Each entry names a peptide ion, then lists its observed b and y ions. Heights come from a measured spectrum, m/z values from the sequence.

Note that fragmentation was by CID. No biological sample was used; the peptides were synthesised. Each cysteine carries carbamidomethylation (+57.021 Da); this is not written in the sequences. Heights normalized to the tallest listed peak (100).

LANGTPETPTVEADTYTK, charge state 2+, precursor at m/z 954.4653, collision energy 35
[411.2238, 1] y3
[457.2405, 5] b5
[512.2715, 2] y4
[627.2985, 2] y5
[698.3356, 3] y6
[726.3486, 9] y13(2+)
[776.8725, 2] y14(2+)
[784.3835, 2] b8
[827.3781, 8] y7
[862.4047, 3] y16(2+)
[926.4465, 1] y8
[1081.5524, 2] b11
[1124.5470, 30] y10
[1210.5950, 1] b12
[1225.5947, 10] y11
[1354.6372, 2] y12
[1396.6591, 2] b14
[1451.6901, 100] y13
[1552.7377, 2] y14
[1609.7592, 2] y15

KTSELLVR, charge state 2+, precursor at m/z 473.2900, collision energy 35
[175.1190, 6] y1
[230.1499, 5] b2
[274.1874, 5] y2
[387.2714, 9] y3
[409.2425, 2] y7(2+)
[446.2245, 4] b4
[500.3555, 16] y4
[559.3086, 2] b5
[629.3981, 9] y5
[672.3926, 3] b6
[716.4301, 67] y6
[771.4611, 6] b7
[817.4778, 100] y7

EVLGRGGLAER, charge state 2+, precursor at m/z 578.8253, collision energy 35
[175.1190, 25] y1
[229.1183, 9] b2
[304.1616, 4] y2
[342.2024, 1] b3
[375.1987, 9] y3
[379.7170, 4] y7(2+)
[391.7296, 3] b8(2+)
[399.2238, 3] b4
[408.2278, 7] y8(2+)
[464.7698, 13] y9(2+)
[488.2827, 4] y4
[514.3040, 100] y10(2+)
[545.3042, 13] y5
[555.3250, 18] b5
[602.3256, 71] y6
[612.3464, 3] b6
[669.3679, 3] b7
[782.4519, 10] b8
[853.4890, 22] b9
[982.5316, 75] b10

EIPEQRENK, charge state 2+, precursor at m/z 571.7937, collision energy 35
[261.1557, 6] y2
[337.6826, 2] y5(2+)
[441.7194, 6] b7(2+)
[450.7303, 100] y7(2+)
[498.7409, 6] b8(2+)
[507.2724, 30] y8(2+)
[546.2994, 8] y4
[674.3580, 6] y5
[882.4316, 6] b7
[900.4534, 17] y7
[996.4745, 4] b8
[1013.5374, 4] y8

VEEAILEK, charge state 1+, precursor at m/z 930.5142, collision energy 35
[276.1554, 4] y2
[358.1609, 21] b3
[389.2395, 93] y3
[429.1980, 55] b4
[502.3235, 42] y4
[542.2820, 91] b5
[573.3607, 69] y5
[655.3661, 59] b6
[702.4033, 100] y6
[784.4087, 43] b7
[831.4458, 8] y7

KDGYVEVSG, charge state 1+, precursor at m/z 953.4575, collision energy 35
[464.2140, 4] b4
[563.2824, 21] b5
[692.3250, 32] b6
[710.3356, 2] y7
[791.3934, 100] b7
[825.3625, 2] y8
[878.4254, 42] b8

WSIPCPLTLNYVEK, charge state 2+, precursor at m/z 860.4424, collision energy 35
[375.2238, 2] y3
[387.2027, 3] b3
[538.2871, 2] y4
[618.8183, 2] y10(2+)
[644.2861, 8] b5
[652.3301, 3] y5
[667.3447, 100] y11(2+)
[723.8867, 13] y12(2+)
[741.3389, 1] b6
[765.4141, 2] y6
[767.4027, 1] y13(2+)
[854.4229, 1] b7
[866.4618, 2] y7
[955.4706, 2] b8
[1076.5986, 22] y9
[1182.5975, 2] b10
[1236.6293, 1] y10
[1333.6820, 32] y11
[1446.7661, 1] y12
[1573.7720, 1] b13

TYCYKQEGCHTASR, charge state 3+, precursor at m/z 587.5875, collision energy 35
[262.1510, 1] y2
[265.1183, 7] b2
[286.1510, 4] y5(2+)
[333.1881, 4] y3
[394.6770, 11] y7(2+)
[425.1489, 4] b3
[434.2358, 13] y4
[459.1983, 2] y8(2+)
[515.7186, 4] b8(2+)
[523.2276, 3] y9(2+)
[571.2947, 10] y5
[664.2634, 4] b10(2+)
[668.8068, 30] y11(2+)
[714.7872, 3] b11(2+)
[731.3253, 5] y6
[748.8221, 100] y12(2+)
[750.3057, 17] b12(2+)
[788.3468, 6] y7
[830.3538, 3] y13(2+)
[917.3894, 3] y8
[973.4084, 5] b7
[1045.4480, 3] y9
[1190.4604, 1] b9

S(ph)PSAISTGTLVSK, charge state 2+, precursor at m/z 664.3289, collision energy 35
[234.1448, 9] y2
[265.0584, 9] b2
[333.2133, 7] y3
[352.0904, 3] b3
[396.7267, 1] y8(2+)
[423.1275, 9] b4
[446.2973, 6] y4
[453.2687, 1] y9(2+)
[488.7873, 1] y10(2+)
[532.3033, 5] y11(2+)
[536.2116, 25] b5
[547.3450, 4] y5
[580.8297, 3] y12(2+)
[604.3665, 18] y6
[623.2437, 6] b6
[705.4141, 19] y7
[724.2913, 2] b7
[781.3128, 1] b8
[792.4462, 100] y8
[882.3605, 2] b9
[905.5302, 53] y9
[976.5673, 11] y10
[995.4445, 2] b10
[1063.5994, 6] y11
[1094.5129, 6] b11
[1181.5449, 2] b12

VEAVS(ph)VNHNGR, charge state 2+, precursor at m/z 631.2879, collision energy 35
[229.1183, 36] b2
[232.1404, 7] y2
[299.1462, 2] y5(2+)
[300.1554, 44] b3
[346.1833, 22] y3
[348.6805, 2] y6(2+)
[399.2238, 17] b4
[432.1796, 53] y7(2+)
[481.7138, 13] y8(2+)
[483.2422, 29] y4
[515.7213, 4] b9(2+)
[517.2324, 100] y9(2+)
[566.2222, 9] b5
[597.2852, 72] y5
[665.2906, 2] b6
[696.3536, 35] y6
[779.3335, 3] b7
[863.3519, 51] y7
[916.3924, 7] b8
[962.4203, 6] y8
[1030.4353, 6] b9
[1033.4575, 9] y9
[1087.4568, 2] b10